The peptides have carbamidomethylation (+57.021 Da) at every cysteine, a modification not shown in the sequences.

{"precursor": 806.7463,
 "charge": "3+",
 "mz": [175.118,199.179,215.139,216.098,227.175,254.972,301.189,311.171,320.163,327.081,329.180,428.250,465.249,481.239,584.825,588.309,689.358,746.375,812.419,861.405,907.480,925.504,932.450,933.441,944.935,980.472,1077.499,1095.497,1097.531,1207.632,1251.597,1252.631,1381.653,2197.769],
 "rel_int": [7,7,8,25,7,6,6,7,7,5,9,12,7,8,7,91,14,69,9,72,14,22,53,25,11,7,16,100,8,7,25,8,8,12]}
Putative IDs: {"NTLVNGGGVILEGVYADGTPNTTR": 0.99}
PTMs: none
Molecular formula: C103H168N30O37
Precursor mass error: -0.7 ppm
Share of listed intensity explained: 81%
Backbone bonds with an ion: 13 of 23
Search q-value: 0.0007
Species: Flavobacterium johnsoniae
Observed mass: 2417.217 Da
Fragment assignments: 175.12 (y1+) | 588.31 (y5+) | 689.36 (y6+) | 746.38 (y7+) | 861.41 (y8+) | 932.45 (y9+) | 1095.50 (y10+) | 1251.60 (y12+) | 216.10 (b2+) | 329.18 (b3+) | 428.25 (b4+) | 812.42 (b9+) | 925.50 (b10+) | 1077.50 (y10-H2O+) | 311.17 (b3-H2O+) | 1207.63 (b13-NH3+) | 301.19 (a3+) | 199.18 (internal-IL-CO) | 215.14 (internal-TL) | 227.18 (internal-IL)

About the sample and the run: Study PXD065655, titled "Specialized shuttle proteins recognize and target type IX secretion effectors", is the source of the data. Sample species: Flavobacterium johnsoniae. Recorded for this sample: strain: CJ1827 (streptomycin-resistant derivative of ATCC 17061); material: cell lysate; medium: Casitone Yeast Extract (CYE); extract: anti-GFP co-immunoprecipitation after DSSO cross-linking. Proteins were digested with trypsin. What were the spectra measured on? Q Exactive Plus. The software merged each recognised isotope cluster into one peak at charge 1.